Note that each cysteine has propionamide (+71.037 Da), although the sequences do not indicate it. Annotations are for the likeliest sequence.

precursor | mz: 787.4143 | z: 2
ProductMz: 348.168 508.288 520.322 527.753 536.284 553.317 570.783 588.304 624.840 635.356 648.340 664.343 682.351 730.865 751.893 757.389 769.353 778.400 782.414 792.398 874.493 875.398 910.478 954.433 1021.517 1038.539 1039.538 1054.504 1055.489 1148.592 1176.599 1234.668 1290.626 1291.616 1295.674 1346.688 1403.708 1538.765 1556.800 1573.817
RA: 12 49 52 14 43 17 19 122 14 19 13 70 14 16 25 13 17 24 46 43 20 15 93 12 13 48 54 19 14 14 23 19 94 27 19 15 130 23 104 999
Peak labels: 520.322 -> y4, 635.356 -> y5, 782.414 -> y6, 910.478 -> y7, 1038.539 -> y8, 588.304 -> y9^2+, 1290.626 -> y10, 1403.708 -> y11, 751.893 -> y12^2+, 536.284 -> b5, 664.343 -> b6, 792.398 -> b7, 1054.504 -> b9, 527.753 -> b9^2+, 1021.517 -> y8-NH3, 508.288 -> a5, 778.400 -> precursor-H2O^2+, 1573.817 -> precursor, 1039.538 -> y8 isotope
Possible identities:
1) AVLDHQQFDFVVR: almost certain
Modified residues: none | Molecular formula: C72H108N20O20 | Monoisotopic mass: 1572.8049 Da | Precursor error: +5.8 ppm | Bonds covered: 9 of 12 | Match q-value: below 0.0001 | From protein: Myotubularin-related protein 5 (SBF1, O95248) | Location: 615-627 | Observed mass: 1572.814 Da | Residues the ladder does not order: F10-R13

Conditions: This sample is of Homo sapiens origin. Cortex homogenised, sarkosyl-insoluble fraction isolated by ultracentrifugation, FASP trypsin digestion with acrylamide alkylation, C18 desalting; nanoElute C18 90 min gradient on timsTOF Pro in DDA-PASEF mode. Experimental condition: material: cerebral cortex; clinical group: chronic traumatic encephalopathy; extract: sarkosyl-insoluble fraction. Digestion enzyme: trypsin. Acquisition was done on timsTOF Pro.